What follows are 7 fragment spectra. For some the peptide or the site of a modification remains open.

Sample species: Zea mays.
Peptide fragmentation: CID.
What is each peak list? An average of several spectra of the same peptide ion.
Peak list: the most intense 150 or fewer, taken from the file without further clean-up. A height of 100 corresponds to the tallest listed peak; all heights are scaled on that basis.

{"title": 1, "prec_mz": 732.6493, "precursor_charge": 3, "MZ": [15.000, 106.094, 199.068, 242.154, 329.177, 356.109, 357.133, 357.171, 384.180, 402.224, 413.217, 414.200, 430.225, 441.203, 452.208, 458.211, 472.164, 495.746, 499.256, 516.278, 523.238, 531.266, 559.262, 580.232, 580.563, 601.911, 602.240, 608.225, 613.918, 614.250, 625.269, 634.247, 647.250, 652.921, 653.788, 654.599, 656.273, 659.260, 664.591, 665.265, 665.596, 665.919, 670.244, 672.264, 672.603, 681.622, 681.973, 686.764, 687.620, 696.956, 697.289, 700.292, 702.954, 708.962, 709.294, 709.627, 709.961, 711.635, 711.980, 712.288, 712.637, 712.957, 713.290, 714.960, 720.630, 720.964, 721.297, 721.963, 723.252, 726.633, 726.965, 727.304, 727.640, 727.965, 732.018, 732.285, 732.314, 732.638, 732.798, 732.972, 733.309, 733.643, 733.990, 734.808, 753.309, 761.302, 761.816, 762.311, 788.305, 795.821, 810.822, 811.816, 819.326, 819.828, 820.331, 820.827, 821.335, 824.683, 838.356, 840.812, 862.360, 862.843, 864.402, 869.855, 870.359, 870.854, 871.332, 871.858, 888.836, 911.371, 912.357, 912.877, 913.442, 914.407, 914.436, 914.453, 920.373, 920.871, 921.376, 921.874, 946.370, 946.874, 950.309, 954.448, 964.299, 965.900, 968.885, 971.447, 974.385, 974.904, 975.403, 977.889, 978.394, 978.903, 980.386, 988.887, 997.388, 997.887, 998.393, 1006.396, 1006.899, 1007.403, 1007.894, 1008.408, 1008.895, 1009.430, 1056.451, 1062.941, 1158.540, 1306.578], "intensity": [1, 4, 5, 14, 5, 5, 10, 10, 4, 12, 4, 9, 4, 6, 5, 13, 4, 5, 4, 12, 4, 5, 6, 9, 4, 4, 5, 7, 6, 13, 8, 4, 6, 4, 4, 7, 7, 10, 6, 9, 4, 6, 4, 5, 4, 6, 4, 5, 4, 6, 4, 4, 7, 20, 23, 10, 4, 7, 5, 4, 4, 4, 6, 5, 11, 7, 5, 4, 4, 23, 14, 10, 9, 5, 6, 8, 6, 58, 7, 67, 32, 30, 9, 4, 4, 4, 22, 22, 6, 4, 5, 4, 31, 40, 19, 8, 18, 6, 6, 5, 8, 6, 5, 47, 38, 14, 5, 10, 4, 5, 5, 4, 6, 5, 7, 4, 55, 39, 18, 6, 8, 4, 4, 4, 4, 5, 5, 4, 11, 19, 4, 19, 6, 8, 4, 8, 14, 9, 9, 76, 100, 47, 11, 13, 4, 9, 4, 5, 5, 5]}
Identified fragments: 1006.899 (y19++ 13C) | 1006.396 (y19++) | 732.972 (precursor+++ 13C) | 732.638 (precursor+++) | 920.373 (y17++) | 1007.403 (y19++ 13C2) | 869.855 (y16++) | 819.828 (y15++ 13C) | 920.871 (y17++ 13C) | 870.359 (y16++ 13C) | 733.309 (precursor+++ 13C2) | 819.326 (y15++) | 733.643 (precursor+++ 13C3) | 726.633 (precursor-H2O+++) | 709.294 (y20+++ 13C) | 762.311 (y14++ 13C) | 761.816 (y14++) | 708.962 (y20+++) | 820.331 (y15++ 13C2) | 974.904 (y19-CH4SO++ 13C) | 977.889 (y18++) | 921.376 (y17++ 13C2) | 726.965 (precursor-H2O+++ 13C) | 997.388 (y19-H2O++) | 870.854 (y16++ 13C2) | 458.211 (b5) | 516.278 (y5) | 402.224 (y4) | 974.385 (y19-CH4SO++) | 1007.894 (y19++ 13C3) | 727.304 (precursor-H2O+++ 13C2) | 709.627 (y20+++ 13C2) | 357.171 (b4) | 997.887 (y19-H2O++ 13C) | 998.393 (y19-H2O++ 13C2) | 727.640 (precursor-H2O+++ 13C3) | 978.903 (y18++ 13C2) | 820.827 (y15++ 13C3) | 946.370 (b18++) | 656.273 (b7-H2O) | 914.436 (y8 13C) | 913.442 (y8) | 978.394 (y18++ 13C) | 559.262 (b6) | 713.290 (b8-H2O) | 921.874 (y17++ 13C3) | 810.822 (y15-NH3++) | 1062.941 (y20++) | 531.266 (a6) | 840.812 (b16++) | 968.885 (y18-H2O++) | 329.177 (a4) | 911.371 (y17-H2O++) | 1158.540 (y11) | 753.309 (y14-NH3++) | 709.961 (y20+++ 13C3) | 430.225 (a5) | 914.453 (y8 13C) | 888.836 (b17-H2O++) | 975.403 (y19-CH4SO++ 13C2) | 946.874 (b18++ 13C)
Potential peptides:
* ALGDTTN(deam)GC(cam)M(ox)STGPHYNPASK (0.99)
Mods: deamidation on N7, carbamidomethylation on C9 and oxidation on M10 | Matched intensity: 69%

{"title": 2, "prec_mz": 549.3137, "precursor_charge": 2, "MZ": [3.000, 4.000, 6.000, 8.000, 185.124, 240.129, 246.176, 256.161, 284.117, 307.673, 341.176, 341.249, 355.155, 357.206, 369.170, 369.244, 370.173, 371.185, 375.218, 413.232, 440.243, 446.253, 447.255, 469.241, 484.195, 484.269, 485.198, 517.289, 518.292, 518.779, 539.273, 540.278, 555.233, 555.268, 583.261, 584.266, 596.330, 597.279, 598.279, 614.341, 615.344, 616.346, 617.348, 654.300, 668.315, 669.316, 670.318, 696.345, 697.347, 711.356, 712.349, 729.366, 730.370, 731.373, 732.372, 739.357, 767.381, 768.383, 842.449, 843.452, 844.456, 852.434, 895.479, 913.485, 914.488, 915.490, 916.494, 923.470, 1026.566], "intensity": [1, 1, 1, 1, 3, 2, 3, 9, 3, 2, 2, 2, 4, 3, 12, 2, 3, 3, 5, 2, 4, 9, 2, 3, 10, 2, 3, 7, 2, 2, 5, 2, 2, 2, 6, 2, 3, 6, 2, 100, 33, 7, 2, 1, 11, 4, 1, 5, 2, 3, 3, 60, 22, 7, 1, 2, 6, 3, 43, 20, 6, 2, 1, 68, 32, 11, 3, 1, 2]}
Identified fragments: 614.341 (y6) | 913.485 (y9) | 729.366 (y7) | 842.449 (y8) | 615.344 (y6 13C) | 914.488 (y9 13C) | 730.370 (y7 13C) | 843.452 (y8 13C) | 369.170 (int PAAE) | 915.490 (y9 13C2) | 256.161 (b3) | 446.253 (y4) | 616.346 (y6 13C2) | 517.289 (y5) | 731.373 (y7 13C2) | 844.456 (y8 13C2) | 375.218 (y3) | 355.155 (int DPAA) | 185.124 (b2) | 596.330 (y6-H2O) | 370.173 (int PAAE 13C) | 357.206 (y3-H2O) | 284.117 (int DPA) | 916.494 (y9 13C3) | 711.356 (y7-H2O) | 246.176 (y2) | 371.185 (int AAEV) | 712.349 (y7-H2O 13C) | 307.673 (y6++) | 484.269 (b5) | 413.232 (int LALD) | 447.255 (y4 13C) | 240.129 (int PAA) | 1026.566 (y10) | 617.348 (y6 13C3) | 341.249 (a4) | 369.244 (b4) | 518.292 (y5 13C) | 852.434 (b9) | 732.372 (y7 13C3) | 895.479 (y9-H2O)
Potential peptides:
* ALALDPAAEVK (0.99)
Mods: none | Matched intensity: 85%

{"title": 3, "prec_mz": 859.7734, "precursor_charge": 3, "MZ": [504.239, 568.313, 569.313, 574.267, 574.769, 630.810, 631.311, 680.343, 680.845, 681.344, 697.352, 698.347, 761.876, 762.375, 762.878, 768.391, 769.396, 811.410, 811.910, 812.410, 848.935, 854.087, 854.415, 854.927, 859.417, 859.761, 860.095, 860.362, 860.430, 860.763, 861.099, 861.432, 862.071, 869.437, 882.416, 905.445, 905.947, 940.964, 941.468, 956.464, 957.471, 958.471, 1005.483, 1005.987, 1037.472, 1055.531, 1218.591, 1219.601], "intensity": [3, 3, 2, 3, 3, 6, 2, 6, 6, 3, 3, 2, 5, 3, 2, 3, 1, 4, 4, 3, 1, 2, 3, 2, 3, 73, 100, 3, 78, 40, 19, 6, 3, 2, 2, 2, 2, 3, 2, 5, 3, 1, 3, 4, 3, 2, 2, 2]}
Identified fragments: 860.095 (precursor+++ 13C) | 860.430 (precursor+++ 13C2) | 859.761 (precursor+++) | 860.763 (precursor+++ 13C3) | 680.343 (b13++) | 630.810 (b12++) | 680.845 (b13++ 13C) | 956.464 (y10) | 761.876 (b14++) | 811.910 (b15++ 13C) | 811.410 (b15++) | 1005.987 (b19++ 13C) | 697.352 (y7) | 1005.483 (b19++) | 574.267 (b11++) | 768.391 (y8) | 568.313 (y6) | 854.415 (a8) | 574.769 (b11++ 13C) | 762.375 (b14++ 13C) | 681.344 (b13++ 13C2) | 812.410 (b15++ 13C2) | 940.964 (b18++) | 957.471 (y10 13C) | 1218.591 (y12) | 762.878 (b14++ 13C2) | 631.311 (b12++ 13C) | 854.087 (precursor-NH3+++) | 1219.601 (y12 13C) | 1055.531 (y11) | 854.927 (b16++) | 569.313 (y6 13C) | 869.437 (y9) | 698.347 (y7 13C) | 882.416 (b8) | 941.468 (b18++ 13C) | 905.445 (b17++) | 905.947 (b17++ 13C) | 769.396 (y23+++) | 958.471 (y10 13C2)
Potential peptides:
* DRPSLTPDGAHLVYVSTAEPAGAPR (0.90)
Mods: none | Matched intensity: 90%

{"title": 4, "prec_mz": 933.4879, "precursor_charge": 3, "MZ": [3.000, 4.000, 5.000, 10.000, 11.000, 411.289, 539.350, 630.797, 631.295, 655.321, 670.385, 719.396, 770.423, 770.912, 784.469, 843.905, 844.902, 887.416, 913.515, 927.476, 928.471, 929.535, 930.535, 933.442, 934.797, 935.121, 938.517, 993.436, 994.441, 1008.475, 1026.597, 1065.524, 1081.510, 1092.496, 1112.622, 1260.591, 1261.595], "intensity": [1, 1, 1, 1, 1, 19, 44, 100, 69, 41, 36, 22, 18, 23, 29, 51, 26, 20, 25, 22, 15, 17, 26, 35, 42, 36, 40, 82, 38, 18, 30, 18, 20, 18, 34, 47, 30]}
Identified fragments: 630.797 (y12++) | 993.436 (y9) | 631.295 (y12++ 13C) | 843.905 (y16++) | 1260.591 (y12) | 539.350 (b5) | 994.441 (y9 13C) | 670.385 (b6) | 1112.622 (b10) | 1261.595 (y12 13C) | 927.476 (precursor-H2O+++) | 887.416 (y17++) | 411.289 (b4) | 1092.496 (y10) | 1008.475 (y19++)
Potential peptides:
* AILLQMLELSPIDTPAVSDNQDTVSK (0.90)
Mods: none | Matched intensity: 58%

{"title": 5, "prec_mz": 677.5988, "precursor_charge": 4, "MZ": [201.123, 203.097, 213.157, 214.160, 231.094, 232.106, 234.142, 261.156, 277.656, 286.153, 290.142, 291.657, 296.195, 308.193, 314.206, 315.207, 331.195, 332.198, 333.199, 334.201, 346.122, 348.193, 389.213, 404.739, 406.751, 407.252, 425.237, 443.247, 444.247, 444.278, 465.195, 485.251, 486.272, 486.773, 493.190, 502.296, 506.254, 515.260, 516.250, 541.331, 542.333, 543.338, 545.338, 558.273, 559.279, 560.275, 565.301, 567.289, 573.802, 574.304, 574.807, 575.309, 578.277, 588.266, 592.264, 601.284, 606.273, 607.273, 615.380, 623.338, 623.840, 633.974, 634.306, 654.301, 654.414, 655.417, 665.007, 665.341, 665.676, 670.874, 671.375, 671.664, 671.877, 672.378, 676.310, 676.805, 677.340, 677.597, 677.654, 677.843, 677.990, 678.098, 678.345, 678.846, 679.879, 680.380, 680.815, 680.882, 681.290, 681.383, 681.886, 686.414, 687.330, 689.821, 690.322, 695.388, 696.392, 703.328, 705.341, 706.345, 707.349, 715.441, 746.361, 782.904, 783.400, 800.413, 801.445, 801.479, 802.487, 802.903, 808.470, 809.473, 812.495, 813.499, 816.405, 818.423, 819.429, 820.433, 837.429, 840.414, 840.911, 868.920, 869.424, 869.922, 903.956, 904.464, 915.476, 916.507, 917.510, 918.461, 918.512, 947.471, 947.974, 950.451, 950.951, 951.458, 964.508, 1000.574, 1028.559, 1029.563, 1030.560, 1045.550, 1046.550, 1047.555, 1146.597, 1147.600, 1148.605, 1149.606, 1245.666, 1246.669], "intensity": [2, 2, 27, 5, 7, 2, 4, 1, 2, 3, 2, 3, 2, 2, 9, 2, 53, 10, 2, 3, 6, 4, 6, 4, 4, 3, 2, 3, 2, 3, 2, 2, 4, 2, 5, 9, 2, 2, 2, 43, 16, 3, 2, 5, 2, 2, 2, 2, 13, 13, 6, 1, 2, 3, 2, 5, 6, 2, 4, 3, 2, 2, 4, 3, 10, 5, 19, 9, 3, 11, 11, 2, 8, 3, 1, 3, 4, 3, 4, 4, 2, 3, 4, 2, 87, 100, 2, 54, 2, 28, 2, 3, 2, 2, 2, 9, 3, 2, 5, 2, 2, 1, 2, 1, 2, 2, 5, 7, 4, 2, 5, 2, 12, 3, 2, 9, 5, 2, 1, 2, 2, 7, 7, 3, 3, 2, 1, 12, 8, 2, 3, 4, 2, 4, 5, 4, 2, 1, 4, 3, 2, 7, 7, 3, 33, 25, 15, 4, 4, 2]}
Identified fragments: 695.388 (b6) | 869.424 (y15++ 13C) | 868.920 (y15++) | 808.470 (b7) | 950.951 (y16++ 13C) | 1028.559 (b9) | 678.345 (precursor++++ 13C3) | 486.272 (b8++) | 950.451 (y16++) | 234.142 (y2) | 677.843 (precursor++++ 13C) | 404.739 (b7++) | 348.193 (b6++) | 951.458 (y16++ 13C2) | 696.392 (b6 13C) | 291.657 (b5++) | 1029.563 (b9 13C) | 869.922 (y15++ 13C2) | 678.098 (precursor++++ 13C2) | 677.597 (precursor++++) | 486.773 (b8++ 13C) | 506.254 (y8++) | 809.473 (b7 13C) | 1030.560 (b9 13C2) | 567.289 (y4) | 232.106 (a2) | 840.911 (y14++ 13C) | 485.251 (b4) | 783.400 (b14-NH3++) | 671.664 (y17+++) | 918.461 (y16-CH4SO++) | 633.974 (y16+++) | 840.414 (y14++) | 782.904 (y13++) | 1000.574 (a9)
Potential peptides:
* C(cam)VKPPIIYGDVSRPNPM(ox)TVFWSK (0.80)
* C(cam)VKPPIIYGDVSRPNPMTVFW(ox)SK (0.10)
Too few site-determining ions to place the modification firmly.

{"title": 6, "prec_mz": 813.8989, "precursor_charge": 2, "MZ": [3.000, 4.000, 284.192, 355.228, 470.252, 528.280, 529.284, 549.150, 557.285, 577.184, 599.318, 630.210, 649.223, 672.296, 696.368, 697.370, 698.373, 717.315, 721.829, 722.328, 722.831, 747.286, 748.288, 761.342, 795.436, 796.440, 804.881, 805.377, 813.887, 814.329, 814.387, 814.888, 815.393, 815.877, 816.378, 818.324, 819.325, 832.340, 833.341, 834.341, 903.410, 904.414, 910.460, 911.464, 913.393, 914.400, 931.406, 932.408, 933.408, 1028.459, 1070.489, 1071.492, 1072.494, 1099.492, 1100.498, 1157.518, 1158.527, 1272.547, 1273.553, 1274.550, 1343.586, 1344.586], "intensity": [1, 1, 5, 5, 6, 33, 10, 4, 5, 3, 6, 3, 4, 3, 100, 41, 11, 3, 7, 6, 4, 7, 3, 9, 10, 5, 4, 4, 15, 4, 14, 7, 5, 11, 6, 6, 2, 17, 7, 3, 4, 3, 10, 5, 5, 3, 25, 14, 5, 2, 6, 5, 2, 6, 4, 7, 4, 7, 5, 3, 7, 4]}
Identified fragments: 696.368 (y6) | 697.370 (y6 13C) | 528.280 (y4) | 931.406 (b9) | 832.340 (b8) | 813.887 (precursor++) | 932.408 (b9 13C) | 814.387 (precursor++ 13C) | 698.373 (y6 13C2) | 910.460 (y8) | 795.436 (y7) | 529.284 (a6) | 721.829 (y13++) | 814.888 (precursor++ 13C2) | 1272.547 (y11) | 833.341 (b8 13C) | 1157.518 (y10) | 1343.586 (y12) | 1070.489 (y9) | 1099.492 (b11) | 599.318 (y5) | 722.328 (y13++ 13C) | 470.252 (b5) | 933.408 (b9 13C2) | 913.393 (b9-H2O) | 1273.553 (y11 13C) | 557.285 (b6) | 911.464 (y8 13C) | 796.440 (y7 13C) | 815.393 (precursor++ 13C3) | 1071.492 (a11) | 355.228 (b4) | 284.192 (b3) | 1344.586 (y12 13C) | 805.377 (precursor-H2O++ 13C) | 903.410 (a9) | 1158.527 (y10 13C) | 804.881 (precursor-H2O++) | 722.831 (y13++ 13C2) | 1100.498 (b11 13C) | 672.296 (y12++) | 717.315 (b7) | 834.341 (b8 13C2) | 914.400 (b9-H2O 13C) | 1274.550 (y11 13C2) | 904.414 (a9 13C) | 1028.459 (b10) | 1072.494 (a11 13C)
Potential peptides:
* AIVADSC(cam)DVPAPQQR (0.99)
Mods: carbamidomethylation on C7 | Matched intensity: 88%

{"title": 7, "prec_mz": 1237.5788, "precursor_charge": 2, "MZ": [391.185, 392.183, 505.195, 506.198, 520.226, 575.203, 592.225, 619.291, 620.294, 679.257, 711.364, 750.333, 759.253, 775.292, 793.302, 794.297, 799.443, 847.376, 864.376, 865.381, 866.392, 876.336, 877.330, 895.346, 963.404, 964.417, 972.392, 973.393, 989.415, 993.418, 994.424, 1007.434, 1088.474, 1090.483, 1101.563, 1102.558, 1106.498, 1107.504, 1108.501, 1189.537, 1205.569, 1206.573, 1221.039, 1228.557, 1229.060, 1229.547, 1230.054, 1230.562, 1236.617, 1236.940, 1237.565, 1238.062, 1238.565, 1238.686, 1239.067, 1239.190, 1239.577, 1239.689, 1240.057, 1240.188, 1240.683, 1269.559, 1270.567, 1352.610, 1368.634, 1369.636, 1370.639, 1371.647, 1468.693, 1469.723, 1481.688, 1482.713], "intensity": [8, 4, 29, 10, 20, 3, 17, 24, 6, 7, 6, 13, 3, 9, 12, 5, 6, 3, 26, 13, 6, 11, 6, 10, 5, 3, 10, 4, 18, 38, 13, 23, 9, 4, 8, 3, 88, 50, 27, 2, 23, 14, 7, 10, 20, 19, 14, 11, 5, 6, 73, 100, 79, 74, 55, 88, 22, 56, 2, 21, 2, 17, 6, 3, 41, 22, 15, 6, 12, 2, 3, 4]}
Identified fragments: 1238.062 (precursor++ 13C) | 1106.498 (b11) | 1238.565 (precursor++ 13C2) | 1237.565 (precursor++) | 1239.067 (precursor++ 13C3) | 1107.504 (b11 13C) | 1368.634 (b13) | 993.418 (y8) | 505.195 (b5) | 1108.501 (b11 13C2) | 864.376 (y7) | 619.291 (y5) | 1007.434 (b10) | 1205.569 (y10) | 1369.636 (b13 13C) | 1229.060 (precursor-NH3++) | 520.226 (y4) | 1229.547 (precursor-NH3++ 13C) | 989.415 (b10-H2O) | 592.225 (b6) | 1269.559 (b12) | 1370.639 (b13 13C2) | 1230.054 (precursor-NH3++ 13C2) | 1206.573 (y10 13C) | 865.381 (y7 13C) | 994.424 (y8 13C) | 750.333 (y6) | 793.302 (b8) | 876.336 (b9-H2O) | 1230.562 (precursor-NH3++ 13C3) | 506.198 (b5 13C) | 1228.557 (precursor-H2O++) | 1088.474 (b11-H2O) | 775.292 (b8-H2O) | 391.185 (y3) | 679.257 (b7) | 1371.647 (b13 13C3) | 877.330 (b9-H2O 13C) | 620.294 (y5 13C) | 1270.567 (b12 13C) | 866.392 (y7 13C2) | 794.297 (b8 13C) | 392.183 (y3 13C) | 1482.713 (b14 13C) | 1481.688 (b14) | 575.203 (b6-NH3)
Potential peptides:
* DFGNASSNTIVYVLENMVEDTR (0.99)
Mods: none | Matched intensity: 74%